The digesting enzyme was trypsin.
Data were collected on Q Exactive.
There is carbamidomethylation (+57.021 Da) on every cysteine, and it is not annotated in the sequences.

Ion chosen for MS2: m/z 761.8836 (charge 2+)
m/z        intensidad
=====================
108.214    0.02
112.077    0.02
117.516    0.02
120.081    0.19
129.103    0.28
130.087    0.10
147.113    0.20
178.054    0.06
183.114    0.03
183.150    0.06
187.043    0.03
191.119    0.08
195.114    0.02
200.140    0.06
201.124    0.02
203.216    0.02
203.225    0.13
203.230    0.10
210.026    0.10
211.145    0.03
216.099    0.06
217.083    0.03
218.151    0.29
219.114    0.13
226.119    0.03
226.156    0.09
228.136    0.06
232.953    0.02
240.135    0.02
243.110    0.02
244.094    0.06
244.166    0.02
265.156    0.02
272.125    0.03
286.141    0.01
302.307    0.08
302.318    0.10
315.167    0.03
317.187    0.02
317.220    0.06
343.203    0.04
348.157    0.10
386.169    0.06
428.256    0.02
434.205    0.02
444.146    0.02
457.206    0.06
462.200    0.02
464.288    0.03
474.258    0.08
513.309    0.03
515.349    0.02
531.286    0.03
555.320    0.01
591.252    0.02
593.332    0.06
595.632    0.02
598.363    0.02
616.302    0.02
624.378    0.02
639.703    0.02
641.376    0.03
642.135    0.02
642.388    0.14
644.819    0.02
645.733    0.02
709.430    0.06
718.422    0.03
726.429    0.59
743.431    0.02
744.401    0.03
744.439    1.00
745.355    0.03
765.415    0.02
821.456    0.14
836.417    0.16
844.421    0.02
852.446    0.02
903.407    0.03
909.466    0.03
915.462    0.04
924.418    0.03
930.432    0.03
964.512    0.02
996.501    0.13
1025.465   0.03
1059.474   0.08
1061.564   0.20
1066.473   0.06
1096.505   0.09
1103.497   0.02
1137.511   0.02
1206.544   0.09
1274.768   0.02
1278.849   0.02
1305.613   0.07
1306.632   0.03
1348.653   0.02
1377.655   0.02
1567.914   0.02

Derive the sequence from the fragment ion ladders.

Neutral precursor mass: 1521.753 Da, from m/z 761.8836 at charge 2+.

y series | from C-terminus | start H2O + H+ (19.018):
y1 147.113: +128.095 = K
y2 218.151: +71.038 = A
y3 317.220: +99.069 = V
y4 464.288: +147.068 = F
y5 593.332: +129.044 = E
y 836.417: +243.085 = maybe D + Q, or E + N, or G + W; order not shown
y 964.512: +128.095 = K
y 1061.564: +97.052 = P
Taking the last y ion from MH+ leaves 461.20 = a gap, not read here

b-ion ladder, read starting at the N-terminus, from a single proton (1.007):
b2 219.114: +218.107 = maybe A + F; order not shown
b3 348.157: +129.043 = E
b4 462.200: +114.043 = N
b 930.432: +468.232 = a gap, not read here
b 1059.474: +129.042 = E
b 1206.544: +147.070 = F
b 1305.613: +99.069 = V
Delta mass, final b ion to full peptide (MH+ minus water): 199.14 = maybe A + K; order not shown

Reading, N- to C-terminus: [218.107 Da]ENPK[243.085 Da]EFVAK (unresolved stretches are given as masses).

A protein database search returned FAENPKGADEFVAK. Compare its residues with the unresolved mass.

- FA: calculated 218.106, observed 218.107
- GAD: calculated 243.086, observed 243.085
Total: 1521.746 Da calculated, 1521.753 Da from the precursor.

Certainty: 0.99
Assigned peaks: 218.151 (y2) | 129.103 (y1-H2O) | 1061.564 (y10) | 147.113 (y1) | 120.081 (Imm-F) | 836.417 (y8) | 219.114 (b2) | 130.087 (y1-NH3) | 348.157 (b3) | 1206.544 (b11) | 191.119 (a2) | 1059.474 (b10) | 1305.613 (b12) | 244.094 (int(GAD)) | 317.220 (y3) | 593.332 (y5) | 457.206 (b9-NH3(2+)) | 200.140 (y2-H2O) | 930.432 (b9) | 464.288 (y4) | 531.286 (y10(2+)) | 201.124 (y2-NH3) | 964.512 (y9) | 462.200 (b4) | 434.205 (a4)